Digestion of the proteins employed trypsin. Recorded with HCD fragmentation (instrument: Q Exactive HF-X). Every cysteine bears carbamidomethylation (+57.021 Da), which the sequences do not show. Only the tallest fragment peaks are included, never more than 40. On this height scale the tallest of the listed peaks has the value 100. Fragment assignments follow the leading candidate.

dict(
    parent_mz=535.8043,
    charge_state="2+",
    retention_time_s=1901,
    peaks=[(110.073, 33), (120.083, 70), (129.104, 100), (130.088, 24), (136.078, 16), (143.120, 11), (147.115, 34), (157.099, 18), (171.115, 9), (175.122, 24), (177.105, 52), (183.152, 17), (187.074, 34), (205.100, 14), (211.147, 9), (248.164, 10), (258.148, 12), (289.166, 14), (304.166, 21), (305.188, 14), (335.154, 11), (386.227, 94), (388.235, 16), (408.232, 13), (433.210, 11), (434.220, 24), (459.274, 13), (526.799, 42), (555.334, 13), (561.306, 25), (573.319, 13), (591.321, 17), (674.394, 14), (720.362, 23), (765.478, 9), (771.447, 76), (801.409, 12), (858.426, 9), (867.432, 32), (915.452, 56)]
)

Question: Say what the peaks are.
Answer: 386.227 y6^2; 771.447 y6; 526.799 precursor-H2O^2; 187.074 b2; 561.306 y4; 175.122 y1; 304.166 y2; 674.394 y5; 433.210 y3

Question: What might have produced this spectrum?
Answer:
#1 EGLPLKEER | 99%

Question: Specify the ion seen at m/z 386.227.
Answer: The identity of the m/z 386.227 peak is y6^2: the last 6 residues (PLKEER), charge 2+.

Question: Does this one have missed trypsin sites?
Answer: 1 skipped, after K6.

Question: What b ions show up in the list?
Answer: b2.